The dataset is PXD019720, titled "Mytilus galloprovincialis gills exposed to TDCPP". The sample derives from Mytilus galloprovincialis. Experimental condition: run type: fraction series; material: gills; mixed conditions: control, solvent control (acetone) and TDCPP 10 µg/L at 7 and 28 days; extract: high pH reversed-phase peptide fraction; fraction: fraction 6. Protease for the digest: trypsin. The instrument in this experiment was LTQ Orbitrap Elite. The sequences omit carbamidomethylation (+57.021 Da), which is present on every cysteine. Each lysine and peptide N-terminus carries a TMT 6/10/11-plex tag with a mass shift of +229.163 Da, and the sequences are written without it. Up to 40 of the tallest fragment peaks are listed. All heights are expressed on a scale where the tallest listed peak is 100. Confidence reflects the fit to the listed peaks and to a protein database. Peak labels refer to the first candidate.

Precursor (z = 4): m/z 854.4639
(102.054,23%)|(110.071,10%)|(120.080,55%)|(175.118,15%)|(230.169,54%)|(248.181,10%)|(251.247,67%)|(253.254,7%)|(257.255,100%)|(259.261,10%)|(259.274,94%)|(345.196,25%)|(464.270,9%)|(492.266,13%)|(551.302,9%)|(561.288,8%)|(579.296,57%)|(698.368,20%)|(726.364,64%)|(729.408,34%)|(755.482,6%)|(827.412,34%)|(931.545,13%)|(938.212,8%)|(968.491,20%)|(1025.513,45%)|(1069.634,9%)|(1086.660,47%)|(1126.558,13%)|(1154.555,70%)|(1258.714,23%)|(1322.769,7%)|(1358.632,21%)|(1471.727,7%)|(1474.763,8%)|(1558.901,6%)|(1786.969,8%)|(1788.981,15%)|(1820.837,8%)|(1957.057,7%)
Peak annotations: imm(E) = 102.054, imm(F) = 120.080, y1 = 175.118, tag ion = 230.169, b1 = 345.196, a2 = 464.270, b2 = 492.266, a3 = 551.302, b3-H2O = 561.288, b3 = 579.296, a4 = 698.368, b4 = 726.364, y6 = 729.408, b6 = 968.491, b7 = 1025.513, y7-NH3 = 1069.634, y7 = 1086.660, a8 = 1126.558, b8 = 1154.555, y9 = 1258.714, b10 = 1358.632, b11 = 1471.727
Match: DFSFELGEFGLNDVKGDKPIICAR
Probability: 0.99
Modified residues: only the fixed ones | Matched intensity: 60% | Bonds covered: 13 of 23 | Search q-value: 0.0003